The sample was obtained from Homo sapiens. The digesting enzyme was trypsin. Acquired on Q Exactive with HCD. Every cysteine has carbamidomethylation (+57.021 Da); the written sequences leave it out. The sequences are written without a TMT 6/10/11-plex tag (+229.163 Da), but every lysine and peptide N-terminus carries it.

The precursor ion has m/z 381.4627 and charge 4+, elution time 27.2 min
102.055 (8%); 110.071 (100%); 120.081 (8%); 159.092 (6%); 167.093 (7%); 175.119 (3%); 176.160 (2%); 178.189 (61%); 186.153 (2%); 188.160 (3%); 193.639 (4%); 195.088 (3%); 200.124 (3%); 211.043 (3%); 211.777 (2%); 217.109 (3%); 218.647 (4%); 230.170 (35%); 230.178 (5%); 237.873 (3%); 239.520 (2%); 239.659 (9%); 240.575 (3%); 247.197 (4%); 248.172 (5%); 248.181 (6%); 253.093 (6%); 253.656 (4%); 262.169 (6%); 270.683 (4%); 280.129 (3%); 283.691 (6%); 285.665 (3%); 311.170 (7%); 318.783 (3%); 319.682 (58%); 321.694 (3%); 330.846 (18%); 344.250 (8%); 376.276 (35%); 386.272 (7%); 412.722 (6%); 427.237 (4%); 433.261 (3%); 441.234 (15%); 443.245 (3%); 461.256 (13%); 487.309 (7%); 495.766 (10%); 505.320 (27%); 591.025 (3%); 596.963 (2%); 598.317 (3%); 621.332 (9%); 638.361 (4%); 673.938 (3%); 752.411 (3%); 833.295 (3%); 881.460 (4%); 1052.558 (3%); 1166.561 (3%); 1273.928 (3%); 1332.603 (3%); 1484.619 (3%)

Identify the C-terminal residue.
K = lysine.

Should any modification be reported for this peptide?
No.

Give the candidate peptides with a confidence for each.
RHDWGHEK
Probability correct: 0.99

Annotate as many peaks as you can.
110.071 imm. H
319.682 b3 2+
376.276 y1
230.170 tag ion
505.320 y2
441.234 b5 2+
621.332 b3-NH3
102.055 imm. E
167.093 GH-CO internal
386.272 b1
311.170 b3-NH3 2+
487.309 y2-H2O
412.722 b4 2+
262.169 b2 2+
159.092 imm. W
253.093 HD internal
253.656 b2-NH3 2+
193.639 b1 2+
638.361 b3
881.460 b5
321.694 y3 2+
195.088 GH internal
443.245 y5 2+

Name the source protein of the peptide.
Kininogen-1 (KNG1, P01042), residues 428 to 435.

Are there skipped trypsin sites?
Number missed: 1, directly after R1.